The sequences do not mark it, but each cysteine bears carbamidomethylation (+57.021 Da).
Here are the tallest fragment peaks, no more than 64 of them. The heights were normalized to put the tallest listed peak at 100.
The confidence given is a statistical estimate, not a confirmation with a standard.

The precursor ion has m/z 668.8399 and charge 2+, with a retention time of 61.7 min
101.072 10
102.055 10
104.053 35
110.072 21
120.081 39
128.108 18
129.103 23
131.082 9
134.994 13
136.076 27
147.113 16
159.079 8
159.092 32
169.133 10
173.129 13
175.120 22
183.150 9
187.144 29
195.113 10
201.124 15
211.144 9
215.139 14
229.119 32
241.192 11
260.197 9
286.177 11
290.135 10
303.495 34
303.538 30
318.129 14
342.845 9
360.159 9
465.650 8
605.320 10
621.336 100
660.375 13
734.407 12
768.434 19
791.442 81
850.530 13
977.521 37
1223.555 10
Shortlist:
- LDMWGLPFTTR, 99%
Modifications: none
Precursor mass error: +0.5 ppm
Intensity explained: 51%
Neutral mass: 1335.665 Da
What each peak is: imm. M 104.053; imm. F 120.081; imm. W 159.092; y1+ 175.120; int LP-CO 183.150; a2+ 201.124; int LP 211.144; b2+ 229.119; int MW-CO 290.135; int MW 318.129; b3+ 360.159; y5+ 621.336; y7+ 791.442; y8+ 977.521

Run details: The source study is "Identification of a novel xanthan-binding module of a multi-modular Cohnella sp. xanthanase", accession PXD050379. The biological material was derived from Cohnella sp. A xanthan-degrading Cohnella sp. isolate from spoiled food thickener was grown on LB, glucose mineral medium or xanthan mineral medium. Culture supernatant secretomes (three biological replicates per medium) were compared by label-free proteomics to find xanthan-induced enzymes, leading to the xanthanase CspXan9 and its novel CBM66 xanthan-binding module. Proteins were subjected to digestion with trypsin. The instrument in this experiment was Q Exactive HF; ions were fragmented by HCD.